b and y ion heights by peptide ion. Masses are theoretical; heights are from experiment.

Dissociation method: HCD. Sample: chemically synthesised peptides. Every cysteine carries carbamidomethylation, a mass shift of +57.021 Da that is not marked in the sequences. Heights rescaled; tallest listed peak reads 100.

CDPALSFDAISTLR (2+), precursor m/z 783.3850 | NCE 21
175.119 2 y(1)
276.065 25 b(2)
288.203 2 y(2)
373.118 3 b(3)
389.251 3 y(3)
444.155 14 b(4)
476.283 14 y(4)
557.239 35 b(5)
561.811 1 y(10)^2
589.367 3 y(5)
644.271 10 b(6)
645.856 100 y(12)^2
660.404 5 y(6)
703.370 2 y(13)^2
775.431 10 y(7)
791.339 3 b(7)
906.366 2 b(8)
922.499 15 y(8)
977.403 3 b(9)
1009.531 47 y(9)
1090.487 6 b(10)
1122.615 14 y(10)
1177.519 2 b(11)
1193.652 3 y(11)
1290.705 21 y(12)
1391.651 1 b(13)

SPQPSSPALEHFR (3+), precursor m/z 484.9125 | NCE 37
175.119 34 y(1)
185.092 69 b(2)
230.127 17 y(3)^2
294.648 2 y(4)^2
313.151 18 b(3)
322.187 36 y(2)
351.190 10 y(5)^2
386.709 11 y(6)^2
410.203 3 b(4)
435.235 75 y(7)^2
459.246 83 y(3)
478.751 21 y(8)^2
497.235 7 b(5)
522.267 8 y(9)^2
570.793 10 y(10)^2
584.267 12 b(6)
588.289 80 y(4)
701.373 76 y(5)
752.357 4 b(8)
772.410 52 y(6)
865.441 1 b(9)
869.463 100 y(7)
956.495 32 y(8)
1043.527 53 y(9)
1140.580 2 y(10)

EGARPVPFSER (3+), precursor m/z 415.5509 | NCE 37
175.119 77 y(1)
187.071 1 b(2)
207.608 1 b(4)^2
256.135 4 b(5)^2
258.108 1 b(3)
304.162 10 y(2)
318.161 11 y(5)^2
391.194 85 y(3)
414.210 19 b(4)
511.262 5 b(5)
529.791 2 y(9)^2
538.262 100 y(4)
558.301 9 y(10)^2
610.331 22 b(6)
635.315 93 y(5)
734.383 1 y(6)
831.436 6 y(7)

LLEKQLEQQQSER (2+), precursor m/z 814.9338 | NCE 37
175.119 30 y(1)
227.175 56 b(2)
304.162 6 y(2)
356.218 10 b(3)
391.194 20 y(3)
484.313 5 b(4)
519.252 18 y(4)
573.281 1 y(9)^2
612.372 24 b(5)
637.328 19 y(10)^2
647.311 23 y(5)
701.850 5 y(11)^2
725.456 4 b(6)
775.369 52 y(6)
854.498 2 b(7)
904.412 72 y(7)
1017.496 100 y(8)
1145.555 79 y(9)
1273.650 25 y(10)
1402.692 18 y(11)
1515.776 1 y(12)

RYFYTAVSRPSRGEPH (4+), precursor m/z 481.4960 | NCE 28
156.077 47 y(1)
253.130 32 y(2)
320.172 5 b(2)
366.179 2 b(5)^2
374.532 2 y(10)^3
390.193 2 y(7)^2
398.211 4 y(11)^3
431.893 8 y(12)^3
467.240 34 b(3)
468.244 8 y(8)^2
486.248 4 y(13)^3
495.597 4 b(12)^3
511.760 9 y(9)^2
514.604 1 b(13)^3
535.271 1 y(14)^3
557.618 100 b(14)^3
561.294 20 y(10)^2
572.799 2 b(9)^2
589.969 46 b(15)^3
596.813 34 y(11)^2
630.303 18 b(4)
647.337 27 y(12)^2
728.868 4 y(13)^2
731.351 4 b(5)
779.379 1 y(7)
802.388 7 b(6)
802.402 7 y(14)^2
883.934 1 y(15)^2

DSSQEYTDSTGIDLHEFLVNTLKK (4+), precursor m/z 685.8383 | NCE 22
203.066 33 b(2)
290.098 3 b(3)
418.157 12 b(4)
523.971 2 y(13)^3
542.979 2 y(14)^3
547.199 23 b(5)
576.661 10 y(15)^3
605.672 9 y(16)^3
614.856 3 y(10)^2
644.014 11 y(17)^3
671.398 8 y(11)^2
677.697 24 y(18)^3
710.263 14 b(6)
728.912 24 y(12)^2
732.051 58 y(19)^3
775.065 33 y(20)^3
785.454 20 y(13)^2
811.310 3 b(7)
813.964 100 y(14)^2
817.752 28 y(21)^3
846.762 57 y(22)^3
864.488 39 y(15)^2
908.004 35 y(16)^2
926.337 6 b(8)
965.518 33 y(17)^2
1016.042 20 y(18)^2
1097.573 6 y(19)^2
1162.094 3 y(20)^2

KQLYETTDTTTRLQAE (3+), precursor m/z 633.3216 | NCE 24
148.060 100 y(1)
219.098 64 y(2)
370.245 7 b(3)
409.722 7 y(7)^2
460.240 6 y(4)
460.246 6 y(8)^2
490.240 5 b(8)^2
533.308 9 b(4)
540.764 11 b(9)^2
568.283 7 y(10)^2
591.288 5 b(10)^2
616.341 10 y(5)
662.351 11 b(5)
717.389 25 y(6)
719.862 15 b(12)^2
763.398 12 b(6)
776.404 19 b(13)^2
818.437 23 y(7)
840.434 72 b(14)^2
875.952 53 b(15)^2
979.473 9 b(8)
1034.511 7 y(9)

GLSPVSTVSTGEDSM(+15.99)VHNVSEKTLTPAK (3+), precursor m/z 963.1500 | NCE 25
171.113 33 b(2)
258.145 26 b(3)
315.203 24 y(3)
355.198 8 b(4)
541.298 9 b(6)
741.414 24 b(8)
829.433 24 y(15)^2
951.467 26 y(17)^2
979.978 36 y(18)^2
1030.502 9 y(19)^2
1074.018 100 y(20)^2
1123.552 47 y(21)^2
1174.076 38 y(22)^2
1217.592 78 y(23)^2
1267.126 13 y(24)^2

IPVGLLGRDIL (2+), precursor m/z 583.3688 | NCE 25
132.102 3 y(1)
211.144 14 b(2)
245.186 1 y(2)
310.213 8 b(3)
367.234 6 b(4)
461.279 16 b(9)^2
478.300 4 y(9)^2
480.318 10 b(5)
517.821 29 b(10)^2
526.827 100 y(10)^2
573.336 19 y(5)
593.402 7 b(6)
686.420 17 y(6)
799.504 6 y(7)
856.525 31 y(8)
921.552 3 b(9)
955.594 24 y(9)
1034.636 3 b(10)
1052.646 15 y(10)

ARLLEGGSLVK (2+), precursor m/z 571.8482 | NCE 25
147.113 72 y(1)
228.146 9 b(2)
246.181 38 y(2)
359.265 4 y(3)
392.719 10 b(8)^2
449.261 13 b(9)^2
498.795 12 b(10)^2
560.340 24 y(6)
583.356 23 b(5)
640.378 3 b(6)
689.383 5 y(7)
697.399 3 b(7)
784.431 29 b(8)
802.467 5 y(8)
897.515 100 b(9)
915.551 12 y(9)
996.584 90 b(10)

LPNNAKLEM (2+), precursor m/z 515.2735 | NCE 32
150.058 38 y(1)
211.144 11 b(2)
279.101 4 y(2)
458.731 100 y(8)^2
510.267 6 b(5)
520.280 9 y(4)
591.317 12 y(5)
638.362 14 b(6)
705.360 18 y(6)
819.403 32 y(7)
916.456 20 y(8)